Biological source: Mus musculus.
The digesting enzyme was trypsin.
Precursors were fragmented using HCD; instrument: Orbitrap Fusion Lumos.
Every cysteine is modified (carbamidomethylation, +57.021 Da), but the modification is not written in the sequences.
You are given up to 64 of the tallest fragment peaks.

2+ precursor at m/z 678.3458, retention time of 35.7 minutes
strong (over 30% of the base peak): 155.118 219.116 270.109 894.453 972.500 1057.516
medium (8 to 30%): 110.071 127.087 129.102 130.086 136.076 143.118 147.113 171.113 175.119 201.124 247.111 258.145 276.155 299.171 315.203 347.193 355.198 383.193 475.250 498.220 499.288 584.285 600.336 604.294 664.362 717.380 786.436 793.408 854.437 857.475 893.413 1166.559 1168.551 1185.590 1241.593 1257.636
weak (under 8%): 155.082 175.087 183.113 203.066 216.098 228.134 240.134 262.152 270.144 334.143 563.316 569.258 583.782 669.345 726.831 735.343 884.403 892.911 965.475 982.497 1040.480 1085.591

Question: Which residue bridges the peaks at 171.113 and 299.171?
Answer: It works out to 128.058, which fits glutamine (Q) (residue mass 128.059).

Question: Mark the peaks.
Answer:
y1 +R 175.119
y2 +S 262.152
y5 +TSI 563.316
y6 +T 664.362
y7 +E 793.408
y8 +T 894.453
y9 +Y 1057.516
b2 +AV 171.113
b3 +Q 299.171
y10-NH3 1168.551
y10-H2O^2 584.285
a2 143.118
precursor-H2O^2 669.345
imm(Y) 136.076

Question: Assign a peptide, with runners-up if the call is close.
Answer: {"AVQYTETTSISR": "almost certain"}

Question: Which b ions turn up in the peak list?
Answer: b2 and b3.

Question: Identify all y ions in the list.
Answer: y1, y2, y5, y6, y7, y8 and y9.

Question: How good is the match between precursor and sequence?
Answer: From the calculated m/z, 678.3437, an error of +3.1 ppm follows.

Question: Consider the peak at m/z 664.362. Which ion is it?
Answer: The signal at m/z 664.362 corresponds to y6, namely the last 6 residues (TTSISR), charge 1+.